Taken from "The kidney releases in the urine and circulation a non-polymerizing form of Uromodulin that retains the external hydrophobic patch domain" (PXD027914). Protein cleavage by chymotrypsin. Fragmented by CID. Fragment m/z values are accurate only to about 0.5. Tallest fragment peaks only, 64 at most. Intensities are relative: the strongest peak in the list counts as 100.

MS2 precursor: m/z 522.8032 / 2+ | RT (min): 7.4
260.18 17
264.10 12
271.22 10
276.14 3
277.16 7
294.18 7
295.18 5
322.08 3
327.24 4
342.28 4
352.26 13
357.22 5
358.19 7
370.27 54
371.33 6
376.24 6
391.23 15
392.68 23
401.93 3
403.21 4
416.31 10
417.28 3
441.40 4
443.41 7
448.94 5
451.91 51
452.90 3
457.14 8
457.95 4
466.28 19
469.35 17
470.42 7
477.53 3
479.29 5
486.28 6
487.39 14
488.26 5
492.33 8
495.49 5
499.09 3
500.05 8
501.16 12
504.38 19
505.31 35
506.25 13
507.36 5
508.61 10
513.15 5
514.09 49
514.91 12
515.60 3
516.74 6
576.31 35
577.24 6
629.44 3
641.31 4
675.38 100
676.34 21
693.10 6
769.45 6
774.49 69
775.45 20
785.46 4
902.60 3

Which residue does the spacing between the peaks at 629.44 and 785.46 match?
The peaks are 156.02 apart, matching arginine (R) with residue mass 156.10.

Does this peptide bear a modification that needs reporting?
Yes. To be listed: carbamidomethylation on C6.

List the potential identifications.
AAKVVC(+57.02)RQL
Estimated confidence: almost certain

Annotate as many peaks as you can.
260.18 y2, 271.22 b3, 342.28 a4, 352.26 b4-H2O, 370.27 b4, 371.33 b4 iso1, 416.31 y3, 417.28 y3 iso1, 451.91 y7 2+, 469.35 b5, 470.42 b5 iso1, 487.39 y8 2+, 514.09 p-H2O 2+, 576.31 y4, 577.24 y4 iso1, 629.44 b6, 675.38 y5, 676.34 y5 iso1, 774.49 y6, 775.45 y6 iso1, 785.46 b7, 902.60 y7

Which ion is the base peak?
m/z 675.38, ion y5, the last 5 residues (VCRQL), charge 1+.

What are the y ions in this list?
y2, y3, y4, y5, y6, y7 and y8.

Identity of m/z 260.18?
The ion y2 gives the peak at m/z 260.18; it corresponds to the last 2 residues (QL), charge 1+.

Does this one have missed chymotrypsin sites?
There are none.